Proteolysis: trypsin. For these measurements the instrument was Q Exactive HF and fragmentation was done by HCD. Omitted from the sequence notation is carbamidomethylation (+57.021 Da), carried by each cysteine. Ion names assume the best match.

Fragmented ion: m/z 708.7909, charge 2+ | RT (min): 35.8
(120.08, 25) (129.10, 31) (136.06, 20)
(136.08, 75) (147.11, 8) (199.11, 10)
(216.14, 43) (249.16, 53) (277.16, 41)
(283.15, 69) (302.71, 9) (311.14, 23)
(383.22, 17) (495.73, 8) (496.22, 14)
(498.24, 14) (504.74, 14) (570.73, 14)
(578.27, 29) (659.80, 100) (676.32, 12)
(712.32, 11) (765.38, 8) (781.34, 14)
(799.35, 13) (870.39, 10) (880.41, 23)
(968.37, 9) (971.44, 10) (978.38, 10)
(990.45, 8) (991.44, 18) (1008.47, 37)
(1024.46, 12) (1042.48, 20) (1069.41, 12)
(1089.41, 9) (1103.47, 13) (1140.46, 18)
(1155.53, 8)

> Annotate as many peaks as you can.
imm. F 120.08 | y1-H2O+ 129.10 | imm. Y 136.08 | y1+ 147.11 | y2-H3PO4+ 216.14 | a2+ 283.15 | b2+ 311.14 | y8-H3PO4++ 504.74 | y9-H3PO4++ 578.27 | prec-H3PO4++ 659.80 | y6-H3PO4+ 765.38 | y7-H3PO4+ 880.41 | y7+ 978.38 | y8-H3PO4+ 1008.47 | y8-NH3+ 1089.41 | b8+ 1103.47 | y9-H3PO4+ 1155.53

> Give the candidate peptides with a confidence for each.
1) YFQDEEYKS[+79.9663]K (99%)

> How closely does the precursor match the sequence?
A theoretical m/z of 708.7896 puts the error at +1.8 ppm.